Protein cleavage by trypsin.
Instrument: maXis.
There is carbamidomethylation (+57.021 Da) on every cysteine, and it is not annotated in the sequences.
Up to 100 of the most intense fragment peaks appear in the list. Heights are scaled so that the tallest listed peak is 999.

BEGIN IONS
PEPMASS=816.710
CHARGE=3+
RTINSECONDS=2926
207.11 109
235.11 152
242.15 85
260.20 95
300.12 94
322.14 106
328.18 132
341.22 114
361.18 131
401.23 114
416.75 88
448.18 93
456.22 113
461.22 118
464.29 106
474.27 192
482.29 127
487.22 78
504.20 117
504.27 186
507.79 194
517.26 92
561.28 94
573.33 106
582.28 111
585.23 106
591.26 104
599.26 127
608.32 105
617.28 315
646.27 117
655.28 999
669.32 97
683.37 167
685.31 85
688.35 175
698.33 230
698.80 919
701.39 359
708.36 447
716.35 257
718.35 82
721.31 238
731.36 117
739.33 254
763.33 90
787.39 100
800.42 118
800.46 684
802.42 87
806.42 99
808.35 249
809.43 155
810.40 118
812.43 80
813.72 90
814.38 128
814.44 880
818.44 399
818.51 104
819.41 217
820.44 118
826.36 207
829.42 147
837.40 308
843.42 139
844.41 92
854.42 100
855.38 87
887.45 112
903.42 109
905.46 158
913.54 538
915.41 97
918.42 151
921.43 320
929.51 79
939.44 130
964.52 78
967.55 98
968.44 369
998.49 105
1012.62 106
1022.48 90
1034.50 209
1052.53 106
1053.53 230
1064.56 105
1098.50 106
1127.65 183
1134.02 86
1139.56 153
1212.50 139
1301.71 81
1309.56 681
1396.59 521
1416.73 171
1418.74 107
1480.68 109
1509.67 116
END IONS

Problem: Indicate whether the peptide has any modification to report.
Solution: No modification to report.

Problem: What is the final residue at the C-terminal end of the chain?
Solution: Lysine (K)

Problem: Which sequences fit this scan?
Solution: AYSSGSSVSLISPDEMEGFEDIK (confidence 0.99)

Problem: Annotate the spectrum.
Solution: a2 (207.11), b2 (235.11), y2 (260.20), internal SPD (300.12), b3 (322.14), b5-H2O (448.18), y4 (504.27), y11-H2O^2 (646.27), y11^2 (655.28), y12^2 (698.80), y6 (708.36), b8-H2O (721.31), b8 (739.33), b9-H2O (808.35), b9 (826.36), y7 (837.40), b10-H2O (921.43), b10 (939.44), y8 (968.44), b11-H2O (1034.50), b11 (1052.53), y21-H2O^2 (1098.50), b12 (1139.56), y10 (1212.50), y11 (1309.56), y12 (1396.59), b15 (1480.68), y13 (1509.67)